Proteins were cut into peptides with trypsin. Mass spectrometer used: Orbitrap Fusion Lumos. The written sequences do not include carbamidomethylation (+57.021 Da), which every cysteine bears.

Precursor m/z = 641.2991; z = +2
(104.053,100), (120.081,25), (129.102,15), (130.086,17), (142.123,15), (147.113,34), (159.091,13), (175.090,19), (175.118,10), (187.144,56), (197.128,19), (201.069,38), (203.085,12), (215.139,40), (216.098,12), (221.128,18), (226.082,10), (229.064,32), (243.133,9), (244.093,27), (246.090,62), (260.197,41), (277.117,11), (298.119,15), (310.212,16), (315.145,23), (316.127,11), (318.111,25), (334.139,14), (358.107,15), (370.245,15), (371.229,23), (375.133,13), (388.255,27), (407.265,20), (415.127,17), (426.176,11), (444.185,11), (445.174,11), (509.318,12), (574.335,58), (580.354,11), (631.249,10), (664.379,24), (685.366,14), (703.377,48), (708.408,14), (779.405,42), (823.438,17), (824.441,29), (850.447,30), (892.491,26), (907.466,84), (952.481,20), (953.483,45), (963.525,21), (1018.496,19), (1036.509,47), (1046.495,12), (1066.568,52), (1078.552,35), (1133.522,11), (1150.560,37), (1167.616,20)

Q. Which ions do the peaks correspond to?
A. immonium M = 104.053, y7 = 907.466, b2 = 246.090, y4 = 574.335, y5 = 703.377, y8 = 1036.509, y2 = 260.197, y9 = 1150.560, y1 = 147.113, b2-NH3 = 229.064, y6 = 850.447, y3 = 388.255, int. NE = 244.093, immonium F = 120.081, y3-NH3 = 371.229, int. WQ = 315.145, y8-H2O = 1018.496, y1-NH3 = 130.086, b4-NH3 = 415.127, y3-H2O = 370.245, int. EW-H2O = 298.119, y1-H2O = 129.102, b3-NH3 = 358.107, y5-H2O = 685.366, int. EGF = 334.139, b3 = 375.133, immonium W = 159.091, int. NE-CO = 216.098, int. EWQ-H2O = 426.176, y9-NH3 = 1133.522, int. EWQ = 444.185, int. EW = 316.127, int. FE = 277.117, int. NE-H2O = 226.082

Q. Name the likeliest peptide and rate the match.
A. MNEGFEWQLK - near certain, 99%

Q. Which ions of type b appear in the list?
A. b2 and b3.